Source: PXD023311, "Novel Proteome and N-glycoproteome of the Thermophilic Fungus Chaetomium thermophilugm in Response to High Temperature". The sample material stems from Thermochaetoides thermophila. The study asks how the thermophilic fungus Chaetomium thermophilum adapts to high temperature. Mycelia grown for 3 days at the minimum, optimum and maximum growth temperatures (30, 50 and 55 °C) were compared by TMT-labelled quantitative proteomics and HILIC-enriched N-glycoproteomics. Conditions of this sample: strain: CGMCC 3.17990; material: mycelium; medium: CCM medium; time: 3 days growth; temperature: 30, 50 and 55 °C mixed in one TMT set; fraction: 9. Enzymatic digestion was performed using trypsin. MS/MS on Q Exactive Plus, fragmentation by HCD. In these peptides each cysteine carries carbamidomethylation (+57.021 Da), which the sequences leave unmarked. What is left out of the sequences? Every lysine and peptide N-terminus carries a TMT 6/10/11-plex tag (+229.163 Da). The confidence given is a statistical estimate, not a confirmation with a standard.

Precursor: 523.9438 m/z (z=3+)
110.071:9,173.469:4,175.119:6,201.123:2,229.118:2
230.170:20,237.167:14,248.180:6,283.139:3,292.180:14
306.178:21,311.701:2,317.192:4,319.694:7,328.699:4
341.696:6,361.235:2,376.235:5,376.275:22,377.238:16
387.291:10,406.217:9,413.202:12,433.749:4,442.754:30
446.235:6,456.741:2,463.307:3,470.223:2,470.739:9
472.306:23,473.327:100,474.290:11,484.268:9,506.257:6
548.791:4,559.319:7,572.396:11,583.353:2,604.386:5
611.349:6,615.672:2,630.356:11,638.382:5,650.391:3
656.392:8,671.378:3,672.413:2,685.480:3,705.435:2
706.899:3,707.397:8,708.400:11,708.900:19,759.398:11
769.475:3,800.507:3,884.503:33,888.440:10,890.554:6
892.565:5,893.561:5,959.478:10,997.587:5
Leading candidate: FPHAEEALEAAR
Confidence in the match: 0.99
Molecular formula: C67[13C]4H109N18[15N]O21
Calculated mass: 1568.8150 Da
Mass error: -3.5 ppm
Cleavages seen: 10 of 11
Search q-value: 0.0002
Protein match: Large ribosomal subunit protein uL3m (CTHT_0002530, G0RZD0)
Location: 327-338
Organism: Chaetomium thermophilum
Matched peaks:
110.071,imm(H)
175.119,y1
230.170,cleaved tag
306.178,b3^2+
317.192,y3
341.696,b4^2+
377.238,b1
406.217,b5^2+
446.235,y4
470.739,b6^2+
474.290,b2
506.257,b7^2+
559.319,y5
583.353,a3
611.349,b3
630.356,y6
759.398,y7
888.440,y8
959.478,y9